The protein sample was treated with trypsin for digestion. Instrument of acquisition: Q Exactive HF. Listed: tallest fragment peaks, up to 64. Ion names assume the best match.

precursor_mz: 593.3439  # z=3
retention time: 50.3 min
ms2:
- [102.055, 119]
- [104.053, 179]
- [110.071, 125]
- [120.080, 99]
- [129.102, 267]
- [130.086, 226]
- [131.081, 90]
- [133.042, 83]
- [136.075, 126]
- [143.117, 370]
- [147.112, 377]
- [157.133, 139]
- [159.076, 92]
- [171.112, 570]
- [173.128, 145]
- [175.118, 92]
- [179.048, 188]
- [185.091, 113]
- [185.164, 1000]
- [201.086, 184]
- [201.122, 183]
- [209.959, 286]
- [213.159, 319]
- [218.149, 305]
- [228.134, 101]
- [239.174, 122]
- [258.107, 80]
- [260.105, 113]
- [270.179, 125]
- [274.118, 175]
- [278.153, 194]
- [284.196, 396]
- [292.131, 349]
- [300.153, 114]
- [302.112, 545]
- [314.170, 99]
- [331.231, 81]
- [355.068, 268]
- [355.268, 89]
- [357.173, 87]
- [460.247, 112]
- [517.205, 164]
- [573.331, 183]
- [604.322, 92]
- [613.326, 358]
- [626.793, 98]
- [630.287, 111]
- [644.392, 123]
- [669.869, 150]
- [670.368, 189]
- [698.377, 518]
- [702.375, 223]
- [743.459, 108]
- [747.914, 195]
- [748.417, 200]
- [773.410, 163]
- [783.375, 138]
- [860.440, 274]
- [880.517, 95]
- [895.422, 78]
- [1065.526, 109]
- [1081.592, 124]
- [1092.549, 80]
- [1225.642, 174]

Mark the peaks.
mz,ion
147.112,y1
218.149,y2
331.231,y3
644.392,y6
743.459,y7
880.517,y8
1081.592,y11
1225.642,y13
613.326,y13²⁺
669.869,y14²⁺
698.377,y15²⁺
747.914,y16²⁺
171.112,b2
284.196,b3
129.102,y1-H2O
130.086,y1-NH3
201.122,y2-NH3
604.322,y13-H2O²⁺
143.117,a2
228.134,int. GLG
270.179,int. IVG
314.170,int. AIE
102.055,imm E
110.071,imm H
670.368,y14²⁺+i
748.417,y16²⁺+i

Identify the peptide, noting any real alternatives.
VAIVGLGSGGSHVAIELAK, probability 99%

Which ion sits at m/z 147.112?
The ion y1 gives the peak at m/z 147.112; it corresponds to the last residue (K), charge 1+.